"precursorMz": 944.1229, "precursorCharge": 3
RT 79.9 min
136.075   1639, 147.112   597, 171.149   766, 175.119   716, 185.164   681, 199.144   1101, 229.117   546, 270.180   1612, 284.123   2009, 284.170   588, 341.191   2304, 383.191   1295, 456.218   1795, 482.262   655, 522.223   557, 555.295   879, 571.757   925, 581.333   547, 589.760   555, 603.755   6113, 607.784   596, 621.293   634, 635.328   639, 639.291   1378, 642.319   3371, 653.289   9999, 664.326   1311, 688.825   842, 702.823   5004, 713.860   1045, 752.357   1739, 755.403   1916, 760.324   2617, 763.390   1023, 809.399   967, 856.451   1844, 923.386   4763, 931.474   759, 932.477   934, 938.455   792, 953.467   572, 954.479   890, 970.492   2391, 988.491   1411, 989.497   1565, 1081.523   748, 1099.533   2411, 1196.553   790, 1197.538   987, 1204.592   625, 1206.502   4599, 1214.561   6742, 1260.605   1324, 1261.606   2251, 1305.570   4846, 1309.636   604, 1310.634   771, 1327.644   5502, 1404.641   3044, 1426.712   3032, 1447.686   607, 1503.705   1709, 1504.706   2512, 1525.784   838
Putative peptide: YDSTHGVYPGEVVVLDENTLSVDGHK, secure, 99%
Mods: none; Elemental formula: C124H188N32O44; Monoisotopic mass: 2829.3457 Da; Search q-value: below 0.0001; Source protein: Glyceraldehyde-3-phosphate dehydrogenase (AXG93_4666s1030, A0A176W3A2); Residues: 140-165; Protein's organism: Marchantia polymorpha
Fragment matches: y1 147.11, y2 284.17, y3 341.19, y4 456.22, y6 642.32, y7 755.40, y8 856.45, y9 970.49, y10 1099.53, y11 1214.56, y11(2+) 607.78, y12 1327.64, y12(2+) 664.33, y13 1426.71, y13(2+) 713.86, y14 1525.78, y14(2+) 763.39, y18(2+) 954.48, b7 760.32, b8 923.39, b11 1206.50, b11(2+) 603.76, b12 1305.57, b12(2+) 653.29, b13 1404.64, b13(2+) 702.82, b14 1503.71, b14(2+) 752.36, y9-NH3 953.47, y10-H2O 1081.52, y11-H2O 1196.55, y11-NH3 1197.54, y12-H2O 1309.64, internal VV-CO 171.15, internal VV 199.14, internal EV 229.12, internal PGE 284.12, internal PGEV 383.19, internal PGEVV 482.26, immonium Y 136.08, y12-H2O+i 1310.63, b14+i 1504.71

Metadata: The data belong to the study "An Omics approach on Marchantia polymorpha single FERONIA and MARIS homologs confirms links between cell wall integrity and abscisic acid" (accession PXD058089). The sample is from Marchantia polymorpha. Recorded for this sample: run type: fraction series; material: thallus with rhizoids; pooled conditions: Tak-1, Tak-2, Mpfer-1, Mpmri-1; extract: strong cation exchange fractionation; fraction: SCX fraction 8. Digestion was done with trypsin. Setup: Q Exactive Plus, HCD.